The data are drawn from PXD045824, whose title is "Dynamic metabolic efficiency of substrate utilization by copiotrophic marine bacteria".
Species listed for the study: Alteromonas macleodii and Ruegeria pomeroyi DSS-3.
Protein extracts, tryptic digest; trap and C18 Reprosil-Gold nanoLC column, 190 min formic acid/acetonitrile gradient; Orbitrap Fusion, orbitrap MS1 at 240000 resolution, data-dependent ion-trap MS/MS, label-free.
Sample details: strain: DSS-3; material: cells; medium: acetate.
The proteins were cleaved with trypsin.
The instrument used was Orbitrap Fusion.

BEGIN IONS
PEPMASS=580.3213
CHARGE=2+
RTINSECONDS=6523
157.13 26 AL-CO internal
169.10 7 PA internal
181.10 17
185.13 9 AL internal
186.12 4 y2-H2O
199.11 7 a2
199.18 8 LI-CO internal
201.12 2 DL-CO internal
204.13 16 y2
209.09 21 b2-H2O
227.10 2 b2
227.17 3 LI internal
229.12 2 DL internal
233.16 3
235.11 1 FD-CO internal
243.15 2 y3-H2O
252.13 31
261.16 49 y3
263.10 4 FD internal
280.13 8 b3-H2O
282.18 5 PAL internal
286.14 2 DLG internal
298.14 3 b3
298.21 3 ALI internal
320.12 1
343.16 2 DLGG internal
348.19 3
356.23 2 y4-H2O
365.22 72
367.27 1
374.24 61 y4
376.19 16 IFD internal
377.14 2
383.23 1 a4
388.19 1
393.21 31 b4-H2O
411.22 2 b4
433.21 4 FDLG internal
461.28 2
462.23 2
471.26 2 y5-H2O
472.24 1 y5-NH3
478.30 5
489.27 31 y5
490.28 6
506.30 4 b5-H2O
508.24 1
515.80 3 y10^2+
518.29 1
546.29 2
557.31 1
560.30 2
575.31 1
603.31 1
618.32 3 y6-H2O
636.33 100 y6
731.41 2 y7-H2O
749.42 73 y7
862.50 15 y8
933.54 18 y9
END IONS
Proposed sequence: EPALIFDLGGK (confidence 99%)
Modifications: none | Monoisotopic mass: 1158.6285 Da | Explained intensity: 78% | Backbone bonds with an ion: 9 of 10 | Taxon: Ruegeria pomeroyi | Observed mass: 1158.628 Da | Peptide ends: one end was not made by the enzyme | Residues whose order the peaks leave open: G10-K11